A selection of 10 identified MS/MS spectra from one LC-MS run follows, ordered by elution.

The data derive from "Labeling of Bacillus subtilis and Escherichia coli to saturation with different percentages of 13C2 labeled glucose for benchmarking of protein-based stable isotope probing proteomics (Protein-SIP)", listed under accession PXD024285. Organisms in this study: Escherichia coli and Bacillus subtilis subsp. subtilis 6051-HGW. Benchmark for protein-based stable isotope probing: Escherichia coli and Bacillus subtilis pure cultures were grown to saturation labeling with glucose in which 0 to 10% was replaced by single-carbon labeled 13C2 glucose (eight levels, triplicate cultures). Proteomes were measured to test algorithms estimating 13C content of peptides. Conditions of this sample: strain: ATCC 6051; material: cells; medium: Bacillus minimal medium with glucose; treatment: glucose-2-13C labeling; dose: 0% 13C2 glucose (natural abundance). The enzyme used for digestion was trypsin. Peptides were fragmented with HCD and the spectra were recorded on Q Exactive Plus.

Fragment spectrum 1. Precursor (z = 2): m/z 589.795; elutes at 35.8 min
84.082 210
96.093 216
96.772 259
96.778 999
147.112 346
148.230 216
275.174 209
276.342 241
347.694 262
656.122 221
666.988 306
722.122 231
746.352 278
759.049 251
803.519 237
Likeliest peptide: SRLEMEASQK [high]
Calculated mass: 1177.5761 Da
Share of listed intensity explained: 23%
Protein: Protein GrpE (grpE, P15874)
Neutral mass: 1177.575 Da
Ions assigned: 147.112 -> y1; 275.174 -> y2; 746.352 -> b6; 84.082 -> Imm-K-NH3

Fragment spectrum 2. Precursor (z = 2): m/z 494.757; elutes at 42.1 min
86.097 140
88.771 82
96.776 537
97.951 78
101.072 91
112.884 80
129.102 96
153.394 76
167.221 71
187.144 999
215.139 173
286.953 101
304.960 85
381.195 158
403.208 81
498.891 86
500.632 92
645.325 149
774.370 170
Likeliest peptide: TLEEINNR [high]
Calculated mass: 987.4985 Da
Share of listed intensity explained: 51%
Protein: Cell division ATP-binding protein FtsE (ftsE, O34814)
Neutral mass: 987.499 Da
Ions assigned: 403.208 -> y3; 645.325 -> y5; 774.370 -> y6; 215.139 -> b2; 187.144 -> a2; 86.097 -> Imm-L/I

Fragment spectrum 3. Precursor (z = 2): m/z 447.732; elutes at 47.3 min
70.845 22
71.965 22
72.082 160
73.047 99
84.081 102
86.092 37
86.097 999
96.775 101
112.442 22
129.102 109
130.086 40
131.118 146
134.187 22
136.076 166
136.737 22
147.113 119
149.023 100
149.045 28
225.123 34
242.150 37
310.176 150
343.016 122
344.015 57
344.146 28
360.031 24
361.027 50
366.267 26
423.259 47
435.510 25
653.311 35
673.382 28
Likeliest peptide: LQDDIYK [high]
Calculated mass: 893.4494 Da
Share of listed intensity explained: 63%
Protein: Acetyl-coenzyme A carboxylase carboxyl transferase subunit alpha (accA, O34847)
Neutral mass: 893.449 Da
Ions assigned: 147.113 -> y1; 310.176 -> y2; 423.259 -> y3; 653.311 -> y5; 242.150 -> b2; 129.102 -> y1-H2O; 130.086 -> y1-NH3; 225.123 -> b2-NH3; 344.146 -> internal-DDI; 84.081 -> Imm-K-NH3; 86.097 -> Imm-L/I; 136.076 -> Imm-Y

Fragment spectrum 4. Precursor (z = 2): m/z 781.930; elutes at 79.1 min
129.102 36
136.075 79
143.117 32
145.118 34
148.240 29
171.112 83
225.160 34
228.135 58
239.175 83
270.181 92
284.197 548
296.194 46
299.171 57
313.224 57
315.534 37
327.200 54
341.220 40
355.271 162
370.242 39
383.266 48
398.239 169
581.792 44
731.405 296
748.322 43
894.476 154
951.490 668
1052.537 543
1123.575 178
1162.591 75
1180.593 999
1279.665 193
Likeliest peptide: IGIVGATGYGGTELVR [very high]
Calculated mass: 1561.8464 Da
Share of listed intensity explained: 88%
Protein: N-acetyl-gamma-glutamyl-phosphate reductase (argC, P23715)
Neutral mass: 1561.845 Da
Ions assigned: 731.405 -> y7; 894.476 -> y8; 951.490 -> y9; 1052.537 -> y10; 1123.575 -> y11; 1180.593 -> y12; 1279.665 -> y13; 171.112 -> b2; 284.197 -> b3; 383.266 -> b4; 370.242 -> y3-NH3; 1162.591 -> y12-H2O; 581.792 -> y12-H2O 2+; 143.117 -> a2; 355.271 -> a4; 228.135 -> internal-VGA; 270.181 -> internal-GIV; 327.200 -> internal-GIVG; 341.220 -> internal-IVGA; 136.075 -> Imm-Y

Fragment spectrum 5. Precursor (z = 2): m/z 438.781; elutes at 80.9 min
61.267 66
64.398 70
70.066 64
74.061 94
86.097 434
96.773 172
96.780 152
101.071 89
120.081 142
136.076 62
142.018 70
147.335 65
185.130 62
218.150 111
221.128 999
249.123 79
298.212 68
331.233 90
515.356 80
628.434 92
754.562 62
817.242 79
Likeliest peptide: TFLAIIAK [very high]
Calculated mass: 875.5480 Da
Share of listed intensity explained: 70%
Protein: Uncharacterized HTH-type transcriptional regulator YwhA (ywhA, P70993)
Neutral mass: 875.547 Da
Ions assigned: 218.150 -> y2; 331.233 -> y3; 515.356 -> y5; 628.434 -> y6; 249.123 -> b2; 74.061 -> a1; 221.128 -> a2; 185.130 -> internal-LA; 298.212 -> internal-LAI; 86.097 -> Imm-L/I; 120.081 -> Imm-F

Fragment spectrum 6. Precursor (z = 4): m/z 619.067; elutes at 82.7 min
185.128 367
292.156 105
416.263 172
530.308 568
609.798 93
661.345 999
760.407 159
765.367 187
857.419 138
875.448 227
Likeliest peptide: LAASLEEHVKEYDIDVMNLQR [high]
Calculated mass: 2472.2319 Da
Share of listed intensity explained: 87%
Protein: NADH dehydrogenase (ahpF, P42974)
Neutral mass: 2472.239 Da
Ions assigned: 416.263 -> y3; 530.308 -> y4; 661.345 -> y5; 760.407 -> y6; 875.448 -> y7; 185.128 -> b2; 857.419 -> b15 2+

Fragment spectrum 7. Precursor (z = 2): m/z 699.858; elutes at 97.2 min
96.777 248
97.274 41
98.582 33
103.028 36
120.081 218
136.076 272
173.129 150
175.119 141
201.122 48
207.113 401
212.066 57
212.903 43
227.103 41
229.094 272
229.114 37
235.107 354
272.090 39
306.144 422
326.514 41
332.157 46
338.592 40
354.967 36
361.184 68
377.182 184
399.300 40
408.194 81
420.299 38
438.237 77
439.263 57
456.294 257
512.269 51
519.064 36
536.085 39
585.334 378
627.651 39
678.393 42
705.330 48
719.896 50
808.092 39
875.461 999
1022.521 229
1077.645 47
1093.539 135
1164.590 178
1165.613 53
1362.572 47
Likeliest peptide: AYAAFPEFDLVR [high]
Calculated mass: 1397.6980 Da
Share of listed intensity explained: 54%
Protein: Putative phosphatase YkrA (ykrA, Q45494)
Neutral mass: 1397.701 Da
Ions assigned: 175.119 -> y1; 875.461 -> y7; 438.237 -> y7 2+; 1022.521 -> y8; 235.107 -> b2; 306.144 -> b3; 377.182 -> b4; 207.113 -> a2; 227.103 -> internal-PE; 120.081 -> Imm-F; 136.076 -> Imm-Y

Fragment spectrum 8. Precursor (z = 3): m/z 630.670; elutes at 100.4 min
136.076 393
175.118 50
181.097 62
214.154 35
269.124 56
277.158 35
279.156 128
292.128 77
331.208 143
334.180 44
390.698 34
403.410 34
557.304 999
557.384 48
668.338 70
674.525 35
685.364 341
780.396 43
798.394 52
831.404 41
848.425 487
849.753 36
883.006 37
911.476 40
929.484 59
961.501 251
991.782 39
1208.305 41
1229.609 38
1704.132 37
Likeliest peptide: ASQLDLSTLLYQPEGVR [high]
Calculated mass: 1888.9894 Da
Share of listed intensity explained: 85%
Protein: Glutamate synthase [NADPH] large chain (gltA, P39812)
Neutral mass: 1888.988 Da
Ions assigned: 175.118 -> y1; 331.208 -> y3; 557.304 -> y5; 279.156 -> y5 2+; 685.364 -> y6; 848.425 -> y7; 961.501 -> y8; 929.484 -> b9; 668.338 -> y6-NH3; 334.180 -> y6-H2O 2+; 831.404 -> y7-NH3; 269.124 -> b3-H2O; 798.394 -> b8-H2O; 911.476 -> b9-H2O; 292.128 -> internal-YQ; 136.076 -> Imm-Y

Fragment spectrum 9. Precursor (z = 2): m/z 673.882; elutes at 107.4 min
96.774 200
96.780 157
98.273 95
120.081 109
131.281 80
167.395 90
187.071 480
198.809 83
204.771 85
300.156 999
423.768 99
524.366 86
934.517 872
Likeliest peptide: DALIPYIESVVK [high]
Calculated mass: 1345.7493 Da
Share of listed intensity explained: 68%
Protein: Ribosome maturation factor RimM (rimM, O31740)
Neutral mass: 1345.749 Da
Ions assigned: 934.517 -> y8; 187.071 -> b2; 300.156 -> b3

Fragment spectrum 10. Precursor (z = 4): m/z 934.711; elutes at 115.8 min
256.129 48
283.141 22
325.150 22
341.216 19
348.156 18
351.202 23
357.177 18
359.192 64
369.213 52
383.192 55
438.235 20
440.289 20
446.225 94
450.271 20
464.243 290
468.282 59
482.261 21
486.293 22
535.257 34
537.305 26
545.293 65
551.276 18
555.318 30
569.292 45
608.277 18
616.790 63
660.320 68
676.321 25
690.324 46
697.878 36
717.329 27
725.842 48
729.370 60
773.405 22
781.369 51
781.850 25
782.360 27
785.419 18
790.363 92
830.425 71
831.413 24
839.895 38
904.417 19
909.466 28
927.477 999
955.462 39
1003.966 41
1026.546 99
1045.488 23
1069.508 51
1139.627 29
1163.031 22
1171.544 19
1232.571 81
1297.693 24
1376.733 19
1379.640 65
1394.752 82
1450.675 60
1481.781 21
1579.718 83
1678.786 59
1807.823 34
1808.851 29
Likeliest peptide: MVLDRNPENYFAEVEQATFSPGTLVPGIDVSPDK [very high]
Calculated mass: 3734.8138 Da
Share of listed intensity explained: 89%
Protein: Vegetative catalase (katA, P26901)
Neutral mass: 3734.815 Da
Ions assigned: 359.192 -> y3; 446.225 -> y4; 545.293 -> y5; 660.320 -> y6; 773.405 -> y7; 830.425 -> y8; 927.477 -> y9; 464.243 -> y9 2+; 1026.546 -> y10; 1139.627 -> y11; 1297.693 -> y13; 1394.752 -> y14; 697.878 -> y14 2+; 1481.781 -> y15; 729.370 -> b6; 955.462 -> b8; 1069.508 -> b9; 535.257 -> b9 2+; 1232.571 -> b10; 616.790 -> b10 2+; 1379.640 -> b11; 690.324 -> b11 2+; 1450.675 -> b12; 725.842 -> b12 2+; 1579.718 -> b13; 790.363 -> b13 2+; 1678.786 -> b14; 839.895 -> b14 2+; 1807.823 -> b15; 904.417 -> b15 2+; 1003.966 -> b17 2+; 1171.544 -> b20 2+; 909.466 -> y9-H2O; 1376.733 -> y14-H2O; 608.277 -> b10-NH3 2+; 717.329 -> b12-NH3 2+; 781.850 -> b13-NH3 2+; 1045.488 -> b18-H2O 2+; 1163.031 -> b20-NH3 2+; 256.129 -> internal-PGT; 348.156 -> internal-FAE; 357.177 -> internal-VEQ; 369.213 -> internal-PGTL; 383.192 -> internal-PGID; 468.282 -> internal-PGTLV; 482.261 -> internal-PGIDV; 569.292 -> internal-PGIDVS